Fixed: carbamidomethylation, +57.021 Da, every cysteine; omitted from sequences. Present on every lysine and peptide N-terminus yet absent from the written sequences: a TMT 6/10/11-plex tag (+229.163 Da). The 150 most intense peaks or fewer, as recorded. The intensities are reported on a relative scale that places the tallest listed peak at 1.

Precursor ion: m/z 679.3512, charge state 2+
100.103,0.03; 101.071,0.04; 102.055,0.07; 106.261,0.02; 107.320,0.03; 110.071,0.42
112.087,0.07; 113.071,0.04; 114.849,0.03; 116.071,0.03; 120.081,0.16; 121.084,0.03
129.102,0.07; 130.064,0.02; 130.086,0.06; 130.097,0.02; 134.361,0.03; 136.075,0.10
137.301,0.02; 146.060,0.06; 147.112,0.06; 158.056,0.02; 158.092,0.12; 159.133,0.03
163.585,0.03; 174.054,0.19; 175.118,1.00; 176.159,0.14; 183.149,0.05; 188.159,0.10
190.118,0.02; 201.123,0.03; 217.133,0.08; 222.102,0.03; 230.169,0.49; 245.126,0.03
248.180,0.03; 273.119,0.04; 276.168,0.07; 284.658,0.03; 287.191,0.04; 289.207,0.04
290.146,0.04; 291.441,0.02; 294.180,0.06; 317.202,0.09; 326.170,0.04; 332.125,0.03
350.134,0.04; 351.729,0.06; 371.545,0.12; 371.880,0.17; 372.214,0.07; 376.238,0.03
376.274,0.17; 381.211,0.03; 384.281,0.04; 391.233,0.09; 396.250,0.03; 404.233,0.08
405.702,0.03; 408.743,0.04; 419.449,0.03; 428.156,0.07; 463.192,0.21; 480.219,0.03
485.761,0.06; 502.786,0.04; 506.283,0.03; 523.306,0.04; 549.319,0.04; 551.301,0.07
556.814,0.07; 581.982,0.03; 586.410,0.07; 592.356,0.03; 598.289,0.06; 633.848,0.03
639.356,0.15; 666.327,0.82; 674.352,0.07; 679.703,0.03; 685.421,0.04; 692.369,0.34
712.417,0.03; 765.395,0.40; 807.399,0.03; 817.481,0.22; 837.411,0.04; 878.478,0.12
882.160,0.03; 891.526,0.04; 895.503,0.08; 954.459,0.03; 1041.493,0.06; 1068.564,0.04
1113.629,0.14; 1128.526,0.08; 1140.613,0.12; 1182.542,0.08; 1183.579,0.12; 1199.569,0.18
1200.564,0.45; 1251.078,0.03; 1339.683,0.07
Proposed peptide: SSFDVIW(kyn)DR 0.90
Modifications: oxidation to kynurenine on W7; Formula: C58[13C]4H93N14[15N]O19; Calculated mass: 1356.6877 Da; Precursor mass error: +0.1 ppm; Protein: Thiopurine S-methyltransferase (NEMVEDRAFT_v1g83542, A7RJ34); Species: Nematostella vectensis; Observed mass: 1356.688 Da; Residues the ladder does not order: none
Marked peaks: 175.118 = y1+, 290.146 = y2+, 480.219 = y3+, 692.369 = y5+, 807.399 = y6+, 954.459 = y7+, 1041.493 = y8+, 317.202 = b1+, 404.233 = b2+, 551.301 = b3+, 666.327 = b4+, 765.395 = b5+, 878.478 = b6+, 1183.579 = b8+, 158.092 = y1-NH3+, 273.119 = y2-NH3+, 463.192 = y3-NH3+, 289.207 = a1+, 376.238 = a2+, 523.306 = a3+, 332.125 = internal SFD-H2O, 350.134 = internal SFD, 112.087 = imm(R-NH3), 120.081 = imm(F), 230.169 = intact tag, 121.084 = imm(F) iso1

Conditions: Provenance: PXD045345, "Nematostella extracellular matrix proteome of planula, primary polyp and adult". The sample was obtained from Nematostella vectensis. Experimental condition: material: decellularized mesoglea (extracellular matrix). enzyme=trypsin. Instrument for these spectra: Q Exactive.